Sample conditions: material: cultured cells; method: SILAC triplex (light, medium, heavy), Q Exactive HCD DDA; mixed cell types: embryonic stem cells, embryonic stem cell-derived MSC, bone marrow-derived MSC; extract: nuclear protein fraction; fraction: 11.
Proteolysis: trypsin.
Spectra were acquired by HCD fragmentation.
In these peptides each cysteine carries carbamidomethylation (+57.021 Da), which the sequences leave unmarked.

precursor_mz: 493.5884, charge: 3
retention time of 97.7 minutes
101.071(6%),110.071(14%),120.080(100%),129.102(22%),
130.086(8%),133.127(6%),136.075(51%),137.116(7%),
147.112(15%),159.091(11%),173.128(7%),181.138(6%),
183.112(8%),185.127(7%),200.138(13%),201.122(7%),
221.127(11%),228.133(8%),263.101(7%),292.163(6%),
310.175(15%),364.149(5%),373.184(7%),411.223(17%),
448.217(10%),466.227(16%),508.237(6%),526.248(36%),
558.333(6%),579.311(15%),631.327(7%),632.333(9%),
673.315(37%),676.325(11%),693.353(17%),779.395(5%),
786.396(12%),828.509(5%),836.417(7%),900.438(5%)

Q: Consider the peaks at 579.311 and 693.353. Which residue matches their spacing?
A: With a residue mass of 114.043, asparagine (N) matches the gap of 114.042.

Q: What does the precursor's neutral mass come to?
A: 1477.743 Da, i.e. (m/z − 1.00728) × 3.

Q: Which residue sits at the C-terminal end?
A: Residue: lysine (K).

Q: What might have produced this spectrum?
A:
1) KYSSLNLFDTYK - 0.99

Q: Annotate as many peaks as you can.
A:
120.080  Imm-F
136.075  Imm-Y
673.315  y5
526.248  y4
129.102  y1-18
411.223  y3
693.353  b6
466.227  b4
147.112  y1
579.311  b5
310.175  y2
200.138  int LN-28
786.396  y6
676.325  b6-17
448.217  b4-18
228.133  int LN
130.086  y1-17
183.112  int SL-18
173.128  int SL-28
263.101  int FD
201.122  int SL
508.237  y4-18
292.163  b2
364.149  int FDT
900.438  y7

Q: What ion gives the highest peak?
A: m/z 120.080 is Imm-F: the immonium ion of phenylalanine.

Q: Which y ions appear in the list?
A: y1, y2, y3, y4, y5, y6 and y7.